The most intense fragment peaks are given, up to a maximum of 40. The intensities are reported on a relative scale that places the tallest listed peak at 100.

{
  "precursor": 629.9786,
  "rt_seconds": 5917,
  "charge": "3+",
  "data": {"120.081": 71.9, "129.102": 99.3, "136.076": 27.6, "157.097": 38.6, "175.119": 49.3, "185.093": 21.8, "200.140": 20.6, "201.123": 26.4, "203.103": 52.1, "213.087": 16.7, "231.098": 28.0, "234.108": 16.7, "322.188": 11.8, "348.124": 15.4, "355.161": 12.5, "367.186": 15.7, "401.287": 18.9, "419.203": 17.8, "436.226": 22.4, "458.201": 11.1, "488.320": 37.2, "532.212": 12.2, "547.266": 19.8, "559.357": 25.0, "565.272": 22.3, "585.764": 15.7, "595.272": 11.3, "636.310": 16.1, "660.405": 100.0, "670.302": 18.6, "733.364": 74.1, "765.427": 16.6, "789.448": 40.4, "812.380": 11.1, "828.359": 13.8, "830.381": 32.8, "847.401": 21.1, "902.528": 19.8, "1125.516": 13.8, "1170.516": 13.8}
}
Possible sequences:
* GVSTFM(+15.99)AEM(+15.99)LETASILR	99%
Modified residues: oxidation on M6 and oxidation on M9 | Calculated monoisotopic mass: 1886.9118 Da | Precursor error: +1.2 ppm | Matched intensity: 57% | Backbone bonds with an ion: 8 of 16 | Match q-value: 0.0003 | From protein: DNA mismatch repair protein Msh2 (MSH2, P43246) | Protein positions: 721-737 | Order taken from the database: G1-V2, S3-M9
Peak labels: imm F = 120.081; a2 = 129.102; b2 = 157.097; y1 = 175.119; int SI = 201.123; int ET-CO = 203.103; int ET-H2O = 213.087; int ET = 231.098; int M(+15.99)AE = 348.124; y3 = 401.287; y4 = 488.320; y5 = 559.357; y6 = 660.405; y7 = 789.448; y8 = 902.528

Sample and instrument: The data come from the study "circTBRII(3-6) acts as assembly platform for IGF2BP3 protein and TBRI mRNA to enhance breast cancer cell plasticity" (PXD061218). The sample was obtained from Homo sapiens. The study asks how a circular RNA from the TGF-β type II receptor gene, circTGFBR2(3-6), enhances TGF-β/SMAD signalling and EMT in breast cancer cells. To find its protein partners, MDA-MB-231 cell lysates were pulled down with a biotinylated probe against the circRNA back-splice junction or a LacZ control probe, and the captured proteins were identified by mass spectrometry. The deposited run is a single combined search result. Recorded for this sample: strain: MDA-MB-231; material: cell lysate; extract: RNA pull-down with biotinylated antisense probe, on-bead tryptic digest. The protease here was trypsin. The instrument in this experiment was Orbitrap Exploris 480; ions were fragmented by HCD.